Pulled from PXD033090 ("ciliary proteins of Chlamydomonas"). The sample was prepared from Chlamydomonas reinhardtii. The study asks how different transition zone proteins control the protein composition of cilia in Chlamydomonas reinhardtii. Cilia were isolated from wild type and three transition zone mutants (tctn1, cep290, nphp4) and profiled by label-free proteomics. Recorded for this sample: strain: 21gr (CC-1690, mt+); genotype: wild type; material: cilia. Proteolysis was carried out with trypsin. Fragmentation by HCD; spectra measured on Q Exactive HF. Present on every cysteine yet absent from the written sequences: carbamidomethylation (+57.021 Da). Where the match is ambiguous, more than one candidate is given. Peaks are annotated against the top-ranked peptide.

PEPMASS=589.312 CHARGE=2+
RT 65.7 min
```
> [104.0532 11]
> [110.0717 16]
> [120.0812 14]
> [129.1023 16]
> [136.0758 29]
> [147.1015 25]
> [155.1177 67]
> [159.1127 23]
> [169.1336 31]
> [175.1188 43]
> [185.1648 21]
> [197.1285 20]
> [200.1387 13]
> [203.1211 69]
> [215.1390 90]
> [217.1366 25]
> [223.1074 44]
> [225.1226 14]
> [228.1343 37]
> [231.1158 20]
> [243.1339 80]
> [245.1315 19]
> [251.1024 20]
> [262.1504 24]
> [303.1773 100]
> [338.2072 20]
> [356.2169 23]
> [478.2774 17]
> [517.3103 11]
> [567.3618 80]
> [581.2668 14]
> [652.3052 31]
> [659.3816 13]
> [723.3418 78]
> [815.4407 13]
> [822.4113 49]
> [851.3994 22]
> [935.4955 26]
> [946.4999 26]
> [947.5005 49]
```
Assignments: 175.1188 = y1+ +R, 303.1773 = y2+ +Q, 581.2668 = y4+ +YD, 652.3052 = y5+ +A, 723.3418 = y6+ +A, 822.4113 = y7+ +V, 935.4955 = y8+ +L, 243.1339 = b2+ +EL, 356.2169 = b3+ +L, 225.1226 = b2-H2O+, 338.2072 = b3-H2O+, 215.1390 = a2+, 136.0758 = imm. Y
Potential peptides:
* ELLVAAYDQR | 0.90
Modified residues: none
Formula: C52H84N14O17
Backbone bonds with an ion: 7 of 9
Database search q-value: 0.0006
Taxon: Chlamydomonas reinhardtii
Neutral mass: 1176.609 Da